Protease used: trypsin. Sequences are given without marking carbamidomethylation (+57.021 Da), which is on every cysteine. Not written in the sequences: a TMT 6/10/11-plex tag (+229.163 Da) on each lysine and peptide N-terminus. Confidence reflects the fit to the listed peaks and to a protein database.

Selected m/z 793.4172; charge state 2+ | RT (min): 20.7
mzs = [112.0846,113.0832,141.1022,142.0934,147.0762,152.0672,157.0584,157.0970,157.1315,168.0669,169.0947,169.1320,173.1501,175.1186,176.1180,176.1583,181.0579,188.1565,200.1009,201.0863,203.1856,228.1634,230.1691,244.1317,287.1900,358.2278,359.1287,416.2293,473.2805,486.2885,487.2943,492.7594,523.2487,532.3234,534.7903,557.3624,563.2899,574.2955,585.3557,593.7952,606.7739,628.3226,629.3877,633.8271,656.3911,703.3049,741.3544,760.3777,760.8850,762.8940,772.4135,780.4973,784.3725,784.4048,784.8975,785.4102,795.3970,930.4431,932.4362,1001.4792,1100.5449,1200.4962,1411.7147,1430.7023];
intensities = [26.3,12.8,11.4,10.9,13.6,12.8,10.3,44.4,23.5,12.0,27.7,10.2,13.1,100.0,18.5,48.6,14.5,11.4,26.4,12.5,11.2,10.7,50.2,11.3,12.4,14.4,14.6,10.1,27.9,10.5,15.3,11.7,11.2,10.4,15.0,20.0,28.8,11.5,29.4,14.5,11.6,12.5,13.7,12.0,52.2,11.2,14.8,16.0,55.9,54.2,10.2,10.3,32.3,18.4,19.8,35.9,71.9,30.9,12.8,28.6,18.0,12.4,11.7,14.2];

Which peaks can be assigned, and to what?
| m/z | ion |
|---|---|
| 175.1186 | y1 |
| 473.2805 | y5 |
| 930.4431 | y9 |
| 1001.4792 | y10 |
| 1100.5449 | y11 |
| 287.1900 | b1 |
| 358.2278 | b2 |
| 486.2885 | b3 |
| 585.3557 | b4 |
| 656.3911 | b5 |
| 1411.7147 | b13 |
| 557.3624 | a4 |
| 784.4048 | prec-H2O++ |
| 784.8975 | prec-NH3++ |
| 200.1009 | internal-AAG |
| 230.1691 | intact tag |

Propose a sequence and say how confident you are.
GAQVAPACEAAGVR (0.99)

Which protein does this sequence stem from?
VKc domain-containing protein (HaLaN_11682, A0A699ZIF5, Haematococcus lacustris), residues 192 to 205.

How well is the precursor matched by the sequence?
The error is -2.9 ppm relative to the theoretical m/z of 793.4195.

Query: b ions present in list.
b1, b2, b3, b4, b5 and b13.

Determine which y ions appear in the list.
y1, y5, y9, y10 and y11.